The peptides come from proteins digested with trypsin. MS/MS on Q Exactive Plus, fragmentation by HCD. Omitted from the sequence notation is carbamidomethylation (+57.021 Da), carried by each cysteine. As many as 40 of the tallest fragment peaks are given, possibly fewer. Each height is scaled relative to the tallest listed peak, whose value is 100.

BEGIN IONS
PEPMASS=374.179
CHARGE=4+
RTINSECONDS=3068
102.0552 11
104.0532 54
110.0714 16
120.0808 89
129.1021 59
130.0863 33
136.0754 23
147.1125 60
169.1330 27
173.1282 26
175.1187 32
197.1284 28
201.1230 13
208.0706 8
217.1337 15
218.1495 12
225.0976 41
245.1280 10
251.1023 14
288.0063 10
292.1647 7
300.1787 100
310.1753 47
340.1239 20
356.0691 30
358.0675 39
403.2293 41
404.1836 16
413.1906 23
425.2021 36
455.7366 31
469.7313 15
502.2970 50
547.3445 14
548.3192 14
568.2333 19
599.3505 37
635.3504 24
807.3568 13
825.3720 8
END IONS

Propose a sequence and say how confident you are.
SHDLDKEIMDYK, very high

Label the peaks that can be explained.
y(1)	147.11
y(2)	310.18
y(3)	425.20
b(2)	225.10
b(3)	340.12
b(5)	568.23
b(7)	825.37
b(7)²⁺	413.19
b(8)²⁺	469.73
y(1)-H2O	129.10
y(1)-NH3	130.09
y(2)-H2O	292.16
b(7)-H2O	807.36
b(7)-H2O²⁺	404.18
imm. E	102.06
imm. M	104.05
imm. H	110.07
imm. Y	136.08